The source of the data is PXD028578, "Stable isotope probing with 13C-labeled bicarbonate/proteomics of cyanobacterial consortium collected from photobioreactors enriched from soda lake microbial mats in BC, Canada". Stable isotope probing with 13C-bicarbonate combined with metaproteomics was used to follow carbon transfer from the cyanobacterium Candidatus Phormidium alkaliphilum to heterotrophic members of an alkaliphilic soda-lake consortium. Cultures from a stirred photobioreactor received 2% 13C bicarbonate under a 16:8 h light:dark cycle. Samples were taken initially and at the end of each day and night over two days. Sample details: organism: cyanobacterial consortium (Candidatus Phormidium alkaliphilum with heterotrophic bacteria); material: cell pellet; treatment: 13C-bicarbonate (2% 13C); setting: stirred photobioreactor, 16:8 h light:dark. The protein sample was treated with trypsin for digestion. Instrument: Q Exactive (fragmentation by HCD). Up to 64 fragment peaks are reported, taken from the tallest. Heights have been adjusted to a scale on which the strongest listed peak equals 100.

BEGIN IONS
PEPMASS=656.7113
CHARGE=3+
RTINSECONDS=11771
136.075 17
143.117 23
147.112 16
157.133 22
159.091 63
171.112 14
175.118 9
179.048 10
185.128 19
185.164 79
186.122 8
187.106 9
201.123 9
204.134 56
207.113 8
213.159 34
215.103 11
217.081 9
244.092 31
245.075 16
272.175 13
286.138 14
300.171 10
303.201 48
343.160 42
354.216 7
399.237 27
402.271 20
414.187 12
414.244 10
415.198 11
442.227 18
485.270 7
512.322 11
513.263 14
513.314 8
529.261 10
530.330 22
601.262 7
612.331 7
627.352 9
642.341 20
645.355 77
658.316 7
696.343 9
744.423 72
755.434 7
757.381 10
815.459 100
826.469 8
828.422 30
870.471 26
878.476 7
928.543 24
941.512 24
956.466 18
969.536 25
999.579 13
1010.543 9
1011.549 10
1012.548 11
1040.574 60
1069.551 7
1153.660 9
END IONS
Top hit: VLWLDKDVAIAVDQVVGK
Reliability: firm, 99%
Alternatives: none found
Modifications: none; Chemical formula: C91H150N22O26; Calculated monoisotopic mass: 1967.1092 Da; Precursor error: +1.5 ppm; Share of listed intensity explained: 76%; Bond coverage: 15 of 17; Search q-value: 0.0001; Observed mass: 1967.112 Da; Order taken from the database: V1-L2, K6-D7
Fragment assignments: 143.117 (internal VA-28), 147.112 (y1), 157.133 (internal AI-28), 159.091 (imm(W)), 171.112 (internal VA), 185.128 (internal AI), 185.164 (a2), 186.122 (y2-18), 187.106 (y2-17), 204.134 (y2), 213.159 (b2), 215.103 (internal DV), 244.092 (internal DQ), 272.175 (internal LW-28), 286.138 (internal DVA), 300.171 (internal LW), 303.201 (y3), 343.160 (internal VDQ), 399.237 (b3), 402.271 (y4), 415.198 (internal WLD), 442.227 (internal VDQV), 485.270 (b8^2+), 512.322 (b4), 530.330 (y5), 627.352 (b5), 645.355 (y6), 744.423 (y7), 815.459 (y8), 870.471 (b7), 878.476 (y16^2+), 928.543 (y9), 969.536 (b8), 999.579 (y10), 1040.574 (b9), 1153.660 (b10)